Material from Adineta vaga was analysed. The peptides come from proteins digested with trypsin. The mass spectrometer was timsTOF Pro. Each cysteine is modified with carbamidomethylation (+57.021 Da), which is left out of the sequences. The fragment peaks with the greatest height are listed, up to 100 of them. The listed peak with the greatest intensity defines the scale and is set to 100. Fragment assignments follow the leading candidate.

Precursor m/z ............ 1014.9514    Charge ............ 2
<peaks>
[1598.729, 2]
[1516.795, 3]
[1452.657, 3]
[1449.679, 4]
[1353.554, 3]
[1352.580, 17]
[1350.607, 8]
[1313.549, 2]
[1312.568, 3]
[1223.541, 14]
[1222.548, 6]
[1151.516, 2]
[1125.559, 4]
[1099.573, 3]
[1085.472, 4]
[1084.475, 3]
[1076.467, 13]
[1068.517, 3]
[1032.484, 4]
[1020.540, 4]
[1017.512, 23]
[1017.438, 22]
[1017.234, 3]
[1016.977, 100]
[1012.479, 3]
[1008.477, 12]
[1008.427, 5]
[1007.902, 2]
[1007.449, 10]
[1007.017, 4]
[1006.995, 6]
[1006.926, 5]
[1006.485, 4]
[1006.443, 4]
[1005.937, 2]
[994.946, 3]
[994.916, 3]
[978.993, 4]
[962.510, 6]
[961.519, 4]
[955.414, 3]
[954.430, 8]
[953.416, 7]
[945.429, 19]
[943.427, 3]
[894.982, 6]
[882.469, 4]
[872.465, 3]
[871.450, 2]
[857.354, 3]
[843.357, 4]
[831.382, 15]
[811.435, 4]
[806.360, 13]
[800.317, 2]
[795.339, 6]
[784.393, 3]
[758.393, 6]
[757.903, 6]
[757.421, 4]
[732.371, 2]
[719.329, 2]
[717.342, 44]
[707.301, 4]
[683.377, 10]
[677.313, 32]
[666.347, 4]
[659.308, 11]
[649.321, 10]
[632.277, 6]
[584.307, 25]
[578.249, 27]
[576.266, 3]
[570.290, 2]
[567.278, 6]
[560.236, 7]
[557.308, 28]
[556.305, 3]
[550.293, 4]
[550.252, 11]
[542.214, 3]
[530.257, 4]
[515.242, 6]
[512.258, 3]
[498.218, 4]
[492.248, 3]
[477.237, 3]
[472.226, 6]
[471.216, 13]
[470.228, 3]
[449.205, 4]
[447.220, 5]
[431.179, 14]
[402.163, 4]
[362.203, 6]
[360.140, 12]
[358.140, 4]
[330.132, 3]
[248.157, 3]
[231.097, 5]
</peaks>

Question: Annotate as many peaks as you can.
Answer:
y(3)	362.203
y(6)	717.342
y(7)	831.382
y(8)	945.429
y(9)	1076.467
y(10)	1223.541
y(11)	1352.580
y(13)	1598.729
b(2)	231.097
b(3)	360.140
b(4)	431.179
b(5)	578.249
b(6)	677.313
b(7)	806.360
b(8)	953.416
b(9)	1084.475
b(11)	1312.568
y(16)-H2O(2+)	955.414
b(5)-H2O	560.236
b(6)-H2O	659.308
a(5)	550.252
a(6)	649.321
prec-H2O(2+)	1005.937
prec-NH3(2+)	1006.443
int(EEA)	330.132
b(9) M+1	1085.472

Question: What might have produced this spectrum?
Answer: TEEAFVEFMNNPEEQSK
Posterior probability: 99%

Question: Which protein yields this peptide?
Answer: Thioredoxin domain-containing protein (OKA104_LOCUS8965, A0A818R6N6, Adineta steineri), residues 482 to 498 (shared; other genes: 1).

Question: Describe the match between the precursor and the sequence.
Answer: Calculation gives m/z 1014.9464, hence an error of +4.9 ppm.